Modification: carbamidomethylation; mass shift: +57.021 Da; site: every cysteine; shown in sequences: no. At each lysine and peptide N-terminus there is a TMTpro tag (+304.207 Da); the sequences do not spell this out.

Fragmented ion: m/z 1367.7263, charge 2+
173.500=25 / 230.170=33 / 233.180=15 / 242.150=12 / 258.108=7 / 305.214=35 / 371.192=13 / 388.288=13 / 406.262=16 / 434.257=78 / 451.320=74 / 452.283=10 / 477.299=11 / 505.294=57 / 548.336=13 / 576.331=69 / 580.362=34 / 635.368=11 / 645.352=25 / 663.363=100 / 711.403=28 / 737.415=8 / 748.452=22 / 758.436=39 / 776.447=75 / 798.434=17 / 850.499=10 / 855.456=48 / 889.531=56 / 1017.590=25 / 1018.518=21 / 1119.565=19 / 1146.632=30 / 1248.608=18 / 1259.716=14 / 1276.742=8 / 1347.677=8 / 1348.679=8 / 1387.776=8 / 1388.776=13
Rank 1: EAASILQELQVETYGSMEK
Chance of being right: 0.99
Monoisotopic mass: 2733.4392 Da | Mass error: -0.4 ppm | Explained intensity: 89% | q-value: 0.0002
Ion assignments:
b4 663.363
b1 434.257
b5 776.447
y1 451.320
b3 576.331
b2 505.294
b6 889.531
y5 855.456
b5-H2O 758.436
cleaved tag 305.214
y2 580.362
b8 1146.632
y3 711.403
b7 1017.590
b4-H2O 645.352
a5 748.452
y6 1018.518
y7 1119.565
y8 1248.608
y4 798.434
a1 406.262
b9 1259.716
int(LQE) 371.192
b10 iso1 1388.776
a3 548.336
int(LQ) 242.150
a4 635.368
a2 477.299
y9 iso1 1348.679
y9 1347.677
b10 1387.776
int(QE) 258.108

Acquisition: Sample from Rattus norvegicus. Recorded for this sample: material: whole brain. Proteins were digested with trypsin. Instrument: Orbitrap Fusion, HCD.